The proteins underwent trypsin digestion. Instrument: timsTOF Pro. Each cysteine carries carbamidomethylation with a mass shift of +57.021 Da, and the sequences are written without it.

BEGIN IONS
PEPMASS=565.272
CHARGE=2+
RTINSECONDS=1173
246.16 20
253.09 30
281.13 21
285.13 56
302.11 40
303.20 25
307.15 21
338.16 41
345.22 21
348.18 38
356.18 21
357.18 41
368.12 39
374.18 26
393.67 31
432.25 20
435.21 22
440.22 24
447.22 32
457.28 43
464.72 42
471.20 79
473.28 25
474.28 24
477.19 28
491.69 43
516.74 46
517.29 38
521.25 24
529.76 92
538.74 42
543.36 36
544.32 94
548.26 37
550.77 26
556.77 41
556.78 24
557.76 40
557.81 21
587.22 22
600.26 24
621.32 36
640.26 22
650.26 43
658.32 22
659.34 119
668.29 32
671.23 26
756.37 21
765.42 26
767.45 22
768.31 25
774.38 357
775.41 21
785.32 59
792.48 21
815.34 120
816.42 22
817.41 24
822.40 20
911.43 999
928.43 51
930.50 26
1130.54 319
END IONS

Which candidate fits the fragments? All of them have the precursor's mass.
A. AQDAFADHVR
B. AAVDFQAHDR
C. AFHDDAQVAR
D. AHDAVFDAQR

Answer: C (AFHDDAQVAR).

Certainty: 99%
Ion assignments: 253.09 internal-HD, 285.13 internal-FH, 338.16 b3-H2O, 345.22 y3, 356.18 b3, 368.12 internal-HDD, 447.22 y8-H2O^2, 471.20 b4, 473.28 y4, 521.25 y9-NH3^2, 529.76 y9^2, 544.32 y5, 556.77 prec-NH3^2, 659.34 y6, 756.37 y7-H2O, 768.31 b7-NH3, 774.38 y7, 785.32 b7, 911.43 y8